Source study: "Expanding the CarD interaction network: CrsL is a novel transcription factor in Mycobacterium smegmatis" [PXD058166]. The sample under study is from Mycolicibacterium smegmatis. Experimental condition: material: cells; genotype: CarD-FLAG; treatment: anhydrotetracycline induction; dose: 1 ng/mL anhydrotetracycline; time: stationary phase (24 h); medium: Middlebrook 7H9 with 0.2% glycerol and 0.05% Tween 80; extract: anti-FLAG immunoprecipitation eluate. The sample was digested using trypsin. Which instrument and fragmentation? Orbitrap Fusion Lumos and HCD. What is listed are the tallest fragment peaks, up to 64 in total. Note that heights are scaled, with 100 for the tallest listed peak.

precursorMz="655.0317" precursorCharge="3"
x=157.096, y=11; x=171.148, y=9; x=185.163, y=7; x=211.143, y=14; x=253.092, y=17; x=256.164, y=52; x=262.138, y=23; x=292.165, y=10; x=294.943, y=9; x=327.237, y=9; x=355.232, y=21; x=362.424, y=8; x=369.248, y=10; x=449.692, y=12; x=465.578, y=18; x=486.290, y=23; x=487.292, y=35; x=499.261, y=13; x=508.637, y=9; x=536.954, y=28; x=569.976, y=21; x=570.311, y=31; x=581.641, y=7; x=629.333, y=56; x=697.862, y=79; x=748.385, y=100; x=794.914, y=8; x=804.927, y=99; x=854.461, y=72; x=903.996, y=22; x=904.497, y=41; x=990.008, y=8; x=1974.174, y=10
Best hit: GVVVLTHGAGGNRDGALLTR
Est. probability: 0.90
Could also be: nothing close
Modifications: none
Precursor mass error: -1.3 ppm
Cleavages seen: 6 of 19
From protein: KANL3/Tex30 alpha/beta hydrolase-like domain-containing protein (MSMEI_0805, I7F6R1)
Taxon: Mycolicibacterium smegmatis
Order not shown by the fragments: G1-V2, G8-R20
Annotated peaks: 629.333 [y_13^2+], 697.862 [y_14^2+], 748.385 [y_15^2+], 804.927 [y_16^2+], 854.461 [y_17^2+], 569.976 [y_17^3+], 903.996 [y_18^2+], 157.096 [b_2], 256.164 [b_3], 355.232 [b_4], 327.237 [a_4], 570.311 [y_17^3+ iso1], 904.497 [y_18^2+ iso1]